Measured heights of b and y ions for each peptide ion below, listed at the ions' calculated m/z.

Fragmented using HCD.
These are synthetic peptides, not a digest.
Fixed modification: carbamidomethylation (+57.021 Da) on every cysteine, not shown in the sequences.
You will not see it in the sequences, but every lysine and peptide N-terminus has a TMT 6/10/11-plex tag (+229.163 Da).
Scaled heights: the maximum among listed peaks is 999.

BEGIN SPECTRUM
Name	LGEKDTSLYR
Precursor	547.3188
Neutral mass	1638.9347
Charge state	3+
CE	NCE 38
175.119 / 999 (y1)
338.182 / 90 (y2)
343.254 / 200 (b1)
400.276 / 70 (b2)
443.792 / 100 (b4 2+)
451.266 / 30 (y3)
501.305 / 729 (b5 2+)
529.318 / 130 (b3)
538.298 / 80 (y4)
551.829 / 190 (b6 2+)
556.319 / 130 (y7 2+)
595.345 / 639 (b7 2+)
620.840 / 30 (y8 2+)
639.346 / 619 (y5)
649.351 / 270 (y9 2+)
651.887 / 320 (b8 2+)
733.419 / 300 (b9 2+)
754.373 / 40 (y6)
END SPECTRUM

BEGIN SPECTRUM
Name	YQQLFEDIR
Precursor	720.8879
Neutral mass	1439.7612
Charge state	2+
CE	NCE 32
175.119 / 110 (y1)
288.203 / 999 (y2)
393.234 / 70 (b1)
403.230 / 30 (y3)
521.292 / 60 (b2)
649.351 / 90 (b3)
679.341 / 20 (y5)
762.435 / 100 (b4)
792.425 / 20 (y6)
909.503 / 50 (b5)
920.484 / 20 (y7)
1038.546 / 50 (b6)
1048.542 / 40 (y8)
1153.573 / 490 (b7)
1266.657 / 20 (b8)
END SPECTRUM

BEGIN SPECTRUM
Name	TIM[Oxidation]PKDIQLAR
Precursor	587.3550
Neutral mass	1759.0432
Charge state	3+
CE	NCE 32
175.119 / 869 (y1)
246.156 / 78 (y2)
331.218 / 169 (b1)
359.240 / 52 (y3)
444.302 / 169 (b2)
487.299 / 52 (y4)
580.841 / 739 (b6 2+)
585.364 / 480 (y8 2+)
591.337 / 130 (b3)
600.383 / 999 (y5)
637.383 / 182 (b7 2+)
658.882 / 52 (y9 2+)
701.412 / 402 (b8 2+)
715.410 / 156 (y6)
757.954 / 195 (b9 2+)
793.473 / 337 (b10 2+)
END SPECTRUM

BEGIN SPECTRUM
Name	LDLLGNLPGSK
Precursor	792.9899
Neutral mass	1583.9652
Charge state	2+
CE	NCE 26
343.254 / 170 (b1)
376.276 / 90 (y1)
458.281 / 500 (b2)
463.308 / 40 (y2)
520.329 / 40 (y3)
571.365 / 230 (b3)
617.382 / 999 (y4)
684.449 / 320 (b4)
730.466 / 160 (y5)
741.471 / 110 (b5)
844.509 / 100 (y6)
855.514 / 260 (b6)
901.530 / 410 (y7)
968.598 / 619 (b7)
1014.615 / 180 (y8)
1065.651 / 20 (b8)
1122.672 / 30 (b9)
1127.699 / 300 (y9)
1209.704 / 40 (b10)
1242.725 / 120 (y10)
END SPECTRUM

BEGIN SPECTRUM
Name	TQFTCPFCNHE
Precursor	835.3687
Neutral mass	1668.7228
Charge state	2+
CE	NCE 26
285.119 / 789 (y2)
331.218 / 160 (b1)
399.162 / 350 (y3)
459.276 / 130 (b2)
559.193 / 310 (y4)
606.345 / 180 (b3)
706.261 / 30 (y5)
707.393 / 310 (b4)
761.842 / 719 (b10 2+)
803.314 / 420 (y6)
867.423 / 999 (b5)
963.345 / 100 (y7)
1064.392 / 80 (y8)
1111.544 / 440 (b7)
1211.461 / 70 (y9)
1271.575 / 390 (b8)
1339.519 / 50 (y10)
1385.618 / 629 (b9)
END SPECTRUM

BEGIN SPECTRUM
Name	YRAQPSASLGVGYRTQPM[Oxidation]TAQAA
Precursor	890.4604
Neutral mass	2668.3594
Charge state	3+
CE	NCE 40
161.092 / 280 (y2)
275.171 / 160 (b2 2+)
289.151 / 60 (y3)
310.690 / 60 (b3 2+)
374.719 / 200 (b4 2+)
393.234 / 150 (b1)
423.245 / 130 (b5 2+)
466.761 / 400 (b6 2+)
502.280 / 410 (b7 2+)
545.796 / 969 (b8 2+)
549.335 / 170 (b2)
602.338 / 420 (b9 2+)
620.372 / 200 (b3)
630.849 / 999 (b10 2+)
680.383 / 380 (b11 2+)
708.893 / 480 (b12 2+)
748.430 / 260 (b4)
790.425 / 120 (b13 2+)
868.476 / 170 (b14 2+)
919.000 / 220 (b15 2+)
932.515 / 100 (b6)
983.029 / 400 (b16 2+)
1003.552 / 120 (b7)
1025.505 / 50 (y20 2+)
1031.555 / 110 (b17 2+)
1090.584 / 250 (b8)
1155.597 / 50 (b19 2+)
1203.668 / 100 (b9)
1260.690 / 180 (b10)
1359.758 / 50 (b11)
1416.780 / 50 (b12)
END SPECTRUM